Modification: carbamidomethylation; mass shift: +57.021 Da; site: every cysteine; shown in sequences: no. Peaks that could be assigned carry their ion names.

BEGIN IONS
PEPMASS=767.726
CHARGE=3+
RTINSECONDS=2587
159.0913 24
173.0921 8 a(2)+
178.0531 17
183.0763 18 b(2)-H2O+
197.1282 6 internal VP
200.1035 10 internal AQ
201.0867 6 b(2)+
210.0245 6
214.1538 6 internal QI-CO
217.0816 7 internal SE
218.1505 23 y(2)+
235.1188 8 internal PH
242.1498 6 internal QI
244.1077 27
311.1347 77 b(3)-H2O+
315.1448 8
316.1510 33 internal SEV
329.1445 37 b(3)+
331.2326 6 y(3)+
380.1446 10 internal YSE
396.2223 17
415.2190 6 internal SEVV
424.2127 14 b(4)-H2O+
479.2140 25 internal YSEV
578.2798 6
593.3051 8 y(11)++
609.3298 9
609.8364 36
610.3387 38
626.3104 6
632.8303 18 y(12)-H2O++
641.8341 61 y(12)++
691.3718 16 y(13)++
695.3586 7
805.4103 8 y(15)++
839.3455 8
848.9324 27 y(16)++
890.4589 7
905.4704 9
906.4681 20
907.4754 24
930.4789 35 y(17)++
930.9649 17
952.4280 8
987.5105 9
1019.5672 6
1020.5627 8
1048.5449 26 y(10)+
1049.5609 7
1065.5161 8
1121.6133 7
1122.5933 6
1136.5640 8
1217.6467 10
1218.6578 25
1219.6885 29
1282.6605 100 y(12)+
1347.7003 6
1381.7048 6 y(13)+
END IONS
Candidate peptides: {"EAQIYSEVVPHSASTEEILAK": "99%"}
PTMs: none
Monoisotopic mass: 2300.1536 Da
Intensity explained: 59%
Backbone bonds with an ion: 11 of 20
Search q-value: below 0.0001
Protein: GMP synthase [glutamine-hydrolyzing] (guaA, A0A9R0NRH7)
Protein's organism: Amycolatopsis mediterranei
Precursor neutral mass: 2300.156 Da

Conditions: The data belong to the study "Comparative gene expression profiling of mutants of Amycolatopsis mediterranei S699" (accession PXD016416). The sample was sourced from Amycolatopsis mediterranei S699. The sample: material: cells. Enzyme used for proteolysis: trypsin. Instrument | Q Exactive.